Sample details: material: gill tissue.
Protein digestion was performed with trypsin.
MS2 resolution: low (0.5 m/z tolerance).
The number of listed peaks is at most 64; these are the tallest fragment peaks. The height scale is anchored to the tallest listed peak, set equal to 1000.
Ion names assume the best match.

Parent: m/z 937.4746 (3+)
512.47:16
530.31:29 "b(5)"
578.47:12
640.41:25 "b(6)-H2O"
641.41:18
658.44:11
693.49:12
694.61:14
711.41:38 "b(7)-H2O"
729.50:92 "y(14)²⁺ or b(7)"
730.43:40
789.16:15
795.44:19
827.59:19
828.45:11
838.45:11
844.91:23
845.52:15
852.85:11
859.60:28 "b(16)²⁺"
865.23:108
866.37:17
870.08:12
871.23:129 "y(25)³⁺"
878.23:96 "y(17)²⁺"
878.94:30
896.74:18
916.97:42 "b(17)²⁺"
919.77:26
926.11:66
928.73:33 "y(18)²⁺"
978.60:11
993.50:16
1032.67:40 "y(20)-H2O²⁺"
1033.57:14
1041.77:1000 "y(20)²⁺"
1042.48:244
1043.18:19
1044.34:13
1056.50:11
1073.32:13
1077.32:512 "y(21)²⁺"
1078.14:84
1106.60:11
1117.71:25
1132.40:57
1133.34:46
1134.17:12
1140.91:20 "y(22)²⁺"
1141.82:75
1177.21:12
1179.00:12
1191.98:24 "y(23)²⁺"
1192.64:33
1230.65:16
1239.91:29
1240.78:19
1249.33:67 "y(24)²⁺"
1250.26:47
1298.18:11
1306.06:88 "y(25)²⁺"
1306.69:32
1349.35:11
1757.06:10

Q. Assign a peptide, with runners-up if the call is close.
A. TVIDTQAPETPSINIHDISLSAGDSTK
How sure: confident, 99%
Competing matches: none

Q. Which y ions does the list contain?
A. y17, y18, y20, y21, y22, y23, y24 and y25.

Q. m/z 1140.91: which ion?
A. What appears at m/z 1140.91 is y(22)²⁺, namely the last 22 residues (QAPETPSINIHDISLSAGDSTK), charge 2+.

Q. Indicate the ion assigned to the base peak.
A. The peak at m/z 1041.77 belongs to y(20)²⁺, i.e. the last 20 residues (PETPSINIHDISLSAGDSTK), charge 2+.

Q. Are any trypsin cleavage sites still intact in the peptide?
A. None were missed.